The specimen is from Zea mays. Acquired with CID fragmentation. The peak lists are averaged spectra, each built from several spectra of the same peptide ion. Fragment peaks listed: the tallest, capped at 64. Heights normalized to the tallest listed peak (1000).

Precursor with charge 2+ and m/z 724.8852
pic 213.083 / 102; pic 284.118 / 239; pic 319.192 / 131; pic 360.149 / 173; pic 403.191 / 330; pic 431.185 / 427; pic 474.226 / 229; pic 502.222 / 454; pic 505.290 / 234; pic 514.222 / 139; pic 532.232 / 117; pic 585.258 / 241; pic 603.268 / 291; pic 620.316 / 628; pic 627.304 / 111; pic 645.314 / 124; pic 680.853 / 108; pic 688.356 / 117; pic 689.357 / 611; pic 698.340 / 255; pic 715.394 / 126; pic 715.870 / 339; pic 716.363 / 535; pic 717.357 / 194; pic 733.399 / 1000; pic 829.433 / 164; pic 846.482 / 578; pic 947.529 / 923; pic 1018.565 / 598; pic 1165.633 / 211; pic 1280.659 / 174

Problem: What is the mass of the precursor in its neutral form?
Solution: Result 1447.756 Da; calc: (m/z − 1.00728) × 2.

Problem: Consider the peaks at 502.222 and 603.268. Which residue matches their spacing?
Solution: The interval measures 101.046 and matches threonine (T), residue mass 101.048.

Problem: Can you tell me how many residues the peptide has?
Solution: The peptide is 14 residues long.

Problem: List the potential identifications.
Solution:
1) APDFATIIN(+0.98)SVTAK: very strong

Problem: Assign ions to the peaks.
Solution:
  319.192 y3
  505.290 y5
  620.316 y6
  733.399 y7
  846.482 y8
  947.529 y9
  1018.565 y10
  1165.633 y11
  1280.659 y12
  689.357 y13 2+
  284.118 b3
  431.185 b4
  502.222 b5
  603.268 b6
  829.433 b8
  715.394 y7-H2O
  585.258 b6-H2O
  698.340 b7-H2O
  403.191 a4
  474.226 a5
  715.870 precursor-H2O 2+
  213.083 int. PD
  360.149 int. PDF
  532.232 int. PDFAT
  645.314 int. PDFATI
  716.363 precursor-H2O 2+ 13C

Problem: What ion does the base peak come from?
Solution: The peak at m/z 733.399 belongs to y7, i.e. the last 7 residues (INSVTAK), charge 1+.

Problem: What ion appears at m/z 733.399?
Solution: The ion y7 gives the peak at m/z 733.399; it corresponds to the last 7 residues (INSVTAK), charge 1+.